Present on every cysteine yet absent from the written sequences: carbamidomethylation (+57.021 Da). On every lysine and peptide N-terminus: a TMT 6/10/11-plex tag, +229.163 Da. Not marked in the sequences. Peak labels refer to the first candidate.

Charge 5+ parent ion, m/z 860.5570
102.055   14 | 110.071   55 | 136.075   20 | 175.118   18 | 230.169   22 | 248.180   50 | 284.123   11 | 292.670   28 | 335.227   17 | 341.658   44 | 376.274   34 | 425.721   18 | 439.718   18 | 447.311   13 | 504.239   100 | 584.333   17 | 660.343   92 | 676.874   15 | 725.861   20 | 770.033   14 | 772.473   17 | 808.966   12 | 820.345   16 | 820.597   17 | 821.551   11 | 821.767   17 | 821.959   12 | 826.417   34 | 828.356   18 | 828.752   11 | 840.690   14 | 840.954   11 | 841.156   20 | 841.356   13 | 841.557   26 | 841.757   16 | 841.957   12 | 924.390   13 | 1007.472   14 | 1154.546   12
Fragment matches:
  102.055 Imm-E
  110.071 Imm-H
  136.075 Imm-Y
  175.118 y1
  230.169 tag ion
  292.670 b3-H3PO4²⁺
  341.658 b3²⁺
  439.718 b5²⁺
  504.239 b6²⁺
  584.333 b3-H3PO4
  660.343 y5
  826.417 y7-H3PO4
  840.954 precursor-H3PO4⁵⁺
  841.156 precursor-H3PO4⁵⁺ M+1
  841.356 precursor-H3PO4⁵⁺ M+2
  841.557 precursor-H3PO4⁵⁺ M+3
  924.390 y7
  1007.472 b6
Peptide: ERS(ph)PVEPPLM(ox)EEEQHEEMGYQHGYS(ph)PS(ph)PPQYR, low, 50%

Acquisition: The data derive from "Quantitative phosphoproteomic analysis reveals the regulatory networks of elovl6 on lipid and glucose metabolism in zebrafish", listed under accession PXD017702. Organism: Danio rerio. The proteins had been digested by trypsin. Fragmentation by HCD; spectra measured on Q Exactive Plus.